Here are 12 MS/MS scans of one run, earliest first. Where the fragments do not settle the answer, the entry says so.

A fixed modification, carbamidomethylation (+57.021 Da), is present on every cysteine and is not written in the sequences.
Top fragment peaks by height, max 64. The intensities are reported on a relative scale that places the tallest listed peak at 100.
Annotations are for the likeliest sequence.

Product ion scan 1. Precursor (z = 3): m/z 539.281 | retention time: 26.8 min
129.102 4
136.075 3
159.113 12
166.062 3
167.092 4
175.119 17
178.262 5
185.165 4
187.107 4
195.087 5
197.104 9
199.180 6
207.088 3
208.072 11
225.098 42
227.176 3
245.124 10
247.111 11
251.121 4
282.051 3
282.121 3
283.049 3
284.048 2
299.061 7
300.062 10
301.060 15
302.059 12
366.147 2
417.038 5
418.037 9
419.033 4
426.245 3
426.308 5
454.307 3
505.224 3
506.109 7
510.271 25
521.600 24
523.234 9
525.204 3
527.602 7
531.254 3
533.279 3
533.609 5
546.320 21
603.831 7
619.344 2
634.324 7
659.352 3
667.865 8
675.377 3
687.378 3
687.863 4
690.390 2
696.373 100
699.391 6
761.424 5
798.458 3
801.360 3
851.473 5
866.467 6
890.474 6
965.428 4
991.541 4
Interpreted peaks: 175.119 (y1); 546.320 (y9++); 603.831 (y10++); 667.865 (y11++); 696.373 (y12++); 510.271 (y13+++); 225.098 (b2); 282.121 (b3); 525.204 (b5); 801.360 (b7); 699.391 (y6-NH3); 798.458 (y7-NH3); 659.352 (y11-NH3++); 687.378 (y12-H2O++); 687.863 (y12-NH3++); 207.088 (b2-H2O); 197.104 (a2); 533.279 (precursor-H2O+++); 533.609 (precursor-NH3+++); 167.092 (int HG-CO); 195.087 (int HG); 136.075 (immonium Y)
Leading candidate: SHGQDYLVGNRLTR
Estimated confidence: fairly confident

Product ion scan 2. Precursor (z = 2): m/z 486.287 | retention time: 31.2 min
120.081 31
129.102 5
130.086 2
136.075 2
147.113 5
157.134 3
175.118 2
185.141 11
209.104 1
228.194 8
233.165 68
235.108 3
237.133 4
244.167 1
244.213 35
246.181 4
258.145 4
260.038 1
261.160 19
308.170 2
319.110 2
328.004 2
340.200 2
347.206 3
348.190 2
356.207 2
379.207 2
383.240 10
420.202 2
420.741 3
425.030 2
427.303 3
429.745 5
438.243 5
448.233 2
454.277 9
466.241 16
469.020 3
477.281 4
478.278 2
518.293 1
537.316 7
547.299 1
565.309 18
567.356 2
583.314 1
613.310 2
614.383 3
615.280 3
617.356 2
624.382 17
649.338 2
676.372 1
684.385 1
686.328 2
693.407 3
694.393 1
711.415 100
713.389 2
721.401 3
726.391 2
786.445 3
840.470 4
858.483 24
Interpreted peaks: 147.113 (y1); 246.181 (y2); 383.240 (y3); 454.277 (y4); 567.356 (y5); 624.382 (y6); 711.415 (y7); 356.207 (y7++); 858.483 (y8); 429.745 (y8++); 261.160 (b2); 348.190 (b3); 518.293 (b5); 726.391 (b7); 129.102 (y1-H2O); 130.086 (y1-NH3); 693.407 (y7-H2O); 694.393 (y7-NH3); 347.206 (y7-H2O++); 840.470 (y8-H2O); 420.741 (y8-H2O++); 233.165 (a2); 477.281 (precursor-H2O++); 209.104 (int AH); 235.108 (int FS); 237.133 (int HV); 258.145 (int SGL); 308.170 (int AHV); 379.207 (int GLAH); 120.081 (immonium F)
Leading candidate: LFSGLAHVK
Estimated confidence: confident

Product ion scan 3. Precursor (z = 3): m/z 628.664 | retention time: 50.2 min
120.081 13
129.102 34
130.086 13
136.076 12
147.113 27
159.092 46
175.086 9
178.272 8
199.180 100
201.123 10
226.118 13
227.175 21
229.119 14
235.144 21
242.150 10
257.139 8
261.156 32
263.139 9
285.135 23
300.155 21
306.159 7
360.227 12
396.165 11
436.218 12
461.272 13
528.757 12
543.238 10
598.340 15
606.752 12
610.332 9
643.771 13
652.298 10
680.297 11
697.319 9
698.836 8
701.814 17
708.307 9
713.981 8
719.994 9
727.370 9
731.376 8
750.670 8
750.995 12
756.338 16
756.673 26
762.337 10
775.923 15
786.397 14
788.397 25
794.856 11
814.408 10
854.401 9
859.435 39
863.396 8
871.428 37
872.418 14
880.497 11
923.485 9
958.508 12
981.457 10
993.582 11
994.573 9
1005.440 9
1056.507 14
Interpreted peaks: 147.113 (y1); 775.923 (y13++); 698.836 (b11++); 129.102 (y1-H2O); 130.086 (y1-NH3); 306.159 (a2); 120.081 (immonium F); 159.092 (immonium W)
Leading candidate: FWKEHHFEAIALVEK
Estimated confidence: tentative
Probable co-eluting peptide: LIQFHFHWGSSDGQGSEHTVNK [z=4] - 227.175 (b2); 261.156 (y2); 461.272 (y4); 727.370 (y6); 814.408 (y7); 871.428 (y8); 923.485 (b7); 1056.507 (y10)

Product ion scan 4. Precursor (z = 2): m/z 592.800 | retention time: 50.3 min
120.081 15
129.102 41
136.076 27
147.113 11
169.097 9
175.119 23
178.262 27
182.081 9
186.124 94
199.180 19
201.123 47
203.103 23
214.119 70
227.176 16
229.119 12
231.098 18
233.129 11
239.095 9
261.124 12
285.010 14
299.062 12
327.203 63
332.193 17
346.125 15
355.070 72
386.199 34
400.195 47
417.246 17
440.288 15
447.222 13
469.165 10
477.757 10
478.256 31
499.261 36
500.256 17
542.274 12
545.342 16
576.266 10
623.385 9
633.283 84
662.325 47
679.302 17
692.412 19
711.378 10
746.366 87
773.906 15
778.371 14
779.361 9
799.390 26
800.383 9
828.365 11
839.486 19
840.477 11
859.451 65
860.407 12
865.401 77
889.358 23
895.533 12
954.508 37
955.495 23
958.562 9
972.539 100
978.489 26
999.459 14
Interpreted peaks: 175.119 (y1); 417.246 (y3); 545.342 (y4); 692.412 (y5); 839.486 (y6); 954.508 (y7); 477.757 (y7++); 542.274 (y8++); 231.098 (b2); 346.125 (b3); 203.103 (a2); 120.081 (immonium F)
Leading candidate: TEDFFKLER
Estimated confidence: fairly confident
Probable co-eluting peptide: NVLLLGEDGAGK [z=2] - 147.113 (y1); 214.119 (b2); 327.203 (b3); 332.193 (y4); 440.288 (b4); 447.222 (y5); 576.266 (y6); 633.283 (y7); 746.366 (y8); 859.451 (y9); 972.539 (y10)

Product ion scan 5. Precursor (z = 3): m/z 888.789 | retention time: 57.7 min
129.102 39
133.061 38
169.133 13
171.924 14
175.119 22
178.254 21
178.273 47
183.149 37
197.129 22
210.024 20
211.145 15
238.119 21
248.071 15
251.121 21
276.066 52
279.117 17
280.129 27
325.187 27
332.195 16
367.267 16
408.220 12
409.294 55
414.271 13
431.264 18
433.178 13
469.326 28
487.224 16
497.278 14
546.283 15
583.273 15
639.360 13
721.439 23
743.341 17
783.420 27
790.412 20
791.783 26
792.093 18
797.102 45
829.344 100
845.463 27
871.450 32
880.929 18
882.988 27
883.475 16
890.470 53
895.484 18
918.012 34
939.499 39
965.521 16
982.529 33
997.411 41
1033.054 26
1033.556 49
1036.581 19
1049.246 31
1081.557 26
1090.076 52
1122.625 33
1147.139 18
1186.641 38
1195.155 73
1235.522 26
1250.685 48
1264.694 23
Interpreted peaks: 175.119 (y1); 721.439 (y6); 1122.625 (y10); 1250.685 (y11); 918.012 (y17++); 982.529 (y18++); 1033.054 (y19++); 1090.076 (y20++); 1195.155 (y22++); 797.102 (y22+++); 276.066 (b2); 1081.557 (y20-NH3++); 1186.641 (y22-NH3++); 248.071 (a2); 325.187 (int PLN); 1033.556 (y19++ iso1)
Leading candidate: DCPLNTEAASNKLQSSNIFTVAKR
Estimated confidence: fairly confident

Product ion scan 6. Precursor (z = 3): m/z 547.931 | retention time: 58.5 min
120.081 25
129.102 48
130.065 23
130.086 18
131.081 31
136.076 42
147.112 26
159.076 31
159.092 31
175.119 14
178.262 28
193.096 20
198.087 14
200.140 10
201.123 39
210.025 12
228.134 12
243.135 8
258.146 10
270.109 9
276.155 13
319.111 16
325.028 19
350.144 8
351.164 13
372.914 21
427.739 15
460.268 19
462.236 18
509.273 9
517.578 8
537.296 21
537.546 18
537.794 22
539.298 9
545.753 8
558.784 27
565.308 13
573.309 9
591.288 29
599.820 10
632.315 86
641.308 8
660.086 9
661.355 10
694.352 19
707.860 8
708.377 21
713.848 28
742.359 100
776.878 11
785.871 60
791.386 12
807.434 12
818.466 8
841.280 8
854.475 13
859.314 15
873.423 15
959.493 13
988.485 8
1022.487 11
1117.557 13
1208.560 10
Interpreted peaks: 147.112 (y1); 276.155 (y2); 462.236 (y3); 873.423 (y6); 558.784 (y8++); 632.315 (y9++); 713.848 (y10++); 742.359 (y11++); 785.871 (y12++); 159.076 (b2); 129.102 (y1-H2O); 130.086 (y1-NH3); 258.146 (y2-H2O); 776.878 (y12-H2O++); 198.087 (b3-H2O); 131.081 (a2); 120.081 (immonium F); 136.076 (immonium Y); 159.092 (immonium W)
Leading candidate: ASGYFSRPWQWEK
Estimated confidence: confident

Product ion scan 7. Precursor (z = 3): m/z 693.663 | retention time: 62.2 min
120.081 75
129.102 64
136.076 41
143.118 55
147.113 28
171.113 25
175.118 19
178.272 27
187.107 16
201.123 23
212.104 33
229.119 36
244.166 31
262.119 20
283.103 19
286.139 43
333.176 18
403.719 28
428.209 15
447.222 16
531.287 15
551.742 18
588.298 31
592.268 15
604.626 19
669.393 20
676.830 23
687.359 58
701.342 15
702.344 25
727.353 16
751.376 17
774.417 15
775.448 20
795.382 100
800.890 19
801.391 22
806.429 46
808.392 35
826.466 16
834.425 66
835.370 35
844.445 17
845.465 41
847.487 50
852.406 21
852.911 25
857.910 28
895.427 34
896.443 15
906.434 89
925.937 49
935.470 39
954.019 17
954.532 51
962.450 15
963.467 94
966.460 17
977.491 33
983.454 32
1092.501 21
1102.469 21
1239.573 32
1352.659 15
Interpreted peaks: 147.113 (y1); 333.176 (y3); 588.298 (y6); 702.344 (y7); 795.382 (y14++); 852.406 (y15++); 925.937 (y16++); 983.454 (y17++); 229.119 (b2); 129.102 (y1-H2O); 286.139 (y6-NH3++); 201.123 (a2); 120.081 (immonium F); 136.076 (immonium Y); 852.911 (y15++ iso1)
Leading candidate: LDFNPDRYLQDNPASGEK
Estimated confidence: fairly confident

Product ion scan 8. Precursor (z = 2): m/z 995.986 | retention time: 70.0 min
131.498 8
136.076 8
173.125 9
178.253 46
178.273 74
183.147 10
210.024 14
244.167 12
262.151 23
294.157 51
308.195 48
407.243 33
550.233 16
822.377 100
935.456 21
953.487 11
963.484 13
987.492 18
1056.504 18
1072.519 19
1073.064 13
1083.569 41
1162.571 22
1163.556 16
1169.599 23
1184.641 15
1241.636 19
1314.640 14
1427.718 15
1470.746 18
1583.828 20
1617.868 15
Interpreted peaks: 262.151 (y2); 822.377 (y8); 935.456 (y9); 1072.519 (y10); 1314.640 (y12); 1427.718 (y13); 1056.504 (b9); 1169.599 (b10); 1470.746 (b13); 173.125 (a2); 136.076 (immonium Y)
Leading candidate: SLEAYLNQHLPGFGSDSR
Estimated confidence: fairly confident

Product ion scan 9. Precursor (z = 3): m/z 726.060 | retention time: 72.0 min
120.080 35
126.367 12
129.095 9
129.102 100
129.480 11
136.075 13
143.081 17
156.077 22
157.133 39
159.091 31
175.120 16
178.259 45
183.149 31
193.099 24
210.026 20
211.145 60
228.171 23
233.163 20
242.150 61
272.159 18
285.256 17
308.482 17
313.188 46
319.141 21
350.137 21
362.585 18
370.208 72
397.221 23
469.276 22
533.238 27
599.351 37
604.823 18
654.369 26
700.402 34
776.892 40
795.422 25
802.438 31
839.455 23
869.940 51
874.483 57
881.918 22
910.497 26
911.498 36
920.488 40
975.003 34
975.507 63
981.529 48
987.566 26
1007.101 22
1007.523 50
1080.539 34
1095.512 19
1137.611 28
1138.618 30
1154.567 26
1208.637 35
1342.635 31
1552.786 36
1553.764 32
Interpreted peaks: 700.402 (y6); 920.488 (y8); 1007.523 (y9); 1154.567 (y10); 1342.635 (y12); 1552.786 (y14); 776.892 (y14++); 869.940 (y15++); 975.003 (y17++); 228.171 (b2); 129.102 (y1-H2O); 469.276 (y4-NH3); 211.145 (b2-NH3); 397.221 (int PIW); 120.080 (immonium F); 136.075 (immonium Y); 159.091 (immonium W); 975.507 (y17++ iso1)
Leading candidate: VKPIWPIGMFSGYVDNPKK
Estimated confidence: fairly confident

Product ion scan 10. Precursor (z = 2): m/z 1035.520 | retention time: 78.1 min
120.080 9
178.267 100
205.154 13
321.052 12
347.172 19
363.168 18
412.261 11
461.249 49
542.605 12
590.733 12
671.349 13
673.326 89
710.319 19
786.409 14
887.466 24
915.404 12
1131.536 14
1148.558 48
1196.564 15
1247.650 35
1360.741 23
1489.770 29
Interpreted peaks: 461.249 (y4); 673.326 (y6); 786.409 (y7); 887.466 (y8); 1148.558 (y10); 1247.650 (y11); 1360.741 (y12); 1489.770 (y13); 347.172 (b3); 710.319 (b6); 1131.536 (y10-NH3); 363.168 (int AQY); 120.080 (immonium F)
Leading candidate: FAQYAEIVNFTLPDGTQR
Estimated confidence: confident

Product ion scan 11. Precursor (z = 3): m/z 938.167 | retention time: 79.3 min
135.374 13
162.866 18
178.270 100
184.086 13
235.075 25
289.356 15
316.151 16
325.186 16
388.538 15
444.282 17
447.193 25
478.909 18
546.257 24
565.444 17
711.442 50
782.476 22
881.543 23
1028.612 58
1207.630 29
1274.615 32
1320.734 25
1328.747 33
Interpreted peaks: 444.282 (y4); 711.442 (y7); 782.476 (y8); 881.543 (y9); 1028.612 (y10); 1328.747 (y13); 316.151 (b3); 447.193 (b4); 546.257 (b5); 1274.615 (b12); 325.186 (int NPL)
Leading candidate: DSLMVLSDKNGNPLNSVFVAPAVTPVK
Estimated confidence: fairly confident

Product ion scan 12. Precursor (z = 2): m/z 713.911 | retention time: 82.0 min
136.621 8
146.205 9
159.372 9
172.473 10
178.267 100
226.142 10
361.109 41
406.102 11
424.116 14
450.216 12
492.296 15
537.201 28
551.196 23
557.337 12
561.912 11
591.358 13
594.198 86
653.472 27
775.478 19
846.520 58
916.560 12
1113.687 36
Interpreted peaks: 492.296 (y4); 591.358 (y5); 775.478 (y7); 846.520 (y8); 1113.687 (y11); 557.337 (y11++); 450.216 (b7-H2O)
Leading candidate: AGAGGPGLAALVAFVR
Estimated confidence: fairly confident

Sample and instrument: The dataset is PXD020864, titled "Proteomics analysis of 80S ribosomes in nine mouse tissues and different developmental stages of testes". The sample derives from Mus musculus. Sample conditions: material: kidney; time: adult; extract: 80S ribosome (monosome) proteins. Digestion protease: trypsin. Acquired on Orbitrap Fusion Lumos with HCD.